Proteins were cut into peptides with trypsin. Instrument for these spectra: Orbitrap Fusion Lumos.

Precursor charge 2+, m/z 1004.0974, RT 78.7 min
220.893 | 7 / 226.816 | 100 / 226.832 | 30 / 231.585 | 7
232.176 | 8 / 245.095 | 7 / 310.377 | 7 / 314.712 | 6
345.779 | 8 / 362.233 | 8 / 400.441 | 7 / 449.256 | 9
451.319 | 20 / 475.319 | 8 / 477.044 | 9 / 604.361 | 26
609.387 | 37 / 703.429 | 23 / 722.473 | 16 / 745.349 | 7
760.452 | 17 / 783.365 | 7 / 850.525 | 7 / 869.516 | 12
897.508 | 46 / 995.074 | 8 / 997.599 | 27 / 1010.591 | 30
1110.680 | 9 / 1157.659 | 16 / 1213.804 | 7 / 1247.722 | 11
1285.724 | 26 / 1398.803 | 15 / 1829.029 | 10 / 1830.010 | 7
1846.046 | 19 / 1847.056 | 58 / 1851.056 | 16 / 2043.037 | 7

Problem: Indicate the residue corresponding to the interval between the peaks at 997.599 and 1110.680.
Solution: Taking the difference yields 113.081, in agreement with leucine or isoleucine (L/I), residue mass 113.084.

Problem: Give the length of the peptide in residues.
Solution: The peptide is 13 residues long.

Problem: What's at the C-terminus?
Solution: Lysine (K).

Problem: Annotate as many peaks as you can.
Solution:
y1+ +K(tmtpro)	451.32
y3+ +GT	609.39
y4+ +L	722.47
y5+ +Q	850.53
y6+ +F	997.60
y7+ +I	1110.68
b1+ +(tmtpro)-G	362.23
b2+ +I	475.32
b3+ +E	604.36
b4+ +V	703.43
b5+ +G	760.45
b6+ +H	897.51
b6++	449.26
b7+ +I	1010.59
b8+ +F	1157.66
b9+ +Q	1285.72
b10+ +L	1398.80
a6+	869.52

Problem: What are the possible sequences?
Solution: (tmtpro)-GIEVGHIFQLGTK(tmtpro)
Match confidence: firm, 99%

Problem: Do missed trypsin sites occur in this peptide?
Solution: Missed cleavages: none.

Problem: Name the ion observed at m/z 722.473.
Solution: m/z 722.473 is due to y4+, that is, the last 4 residues (LGTK), charge 1+.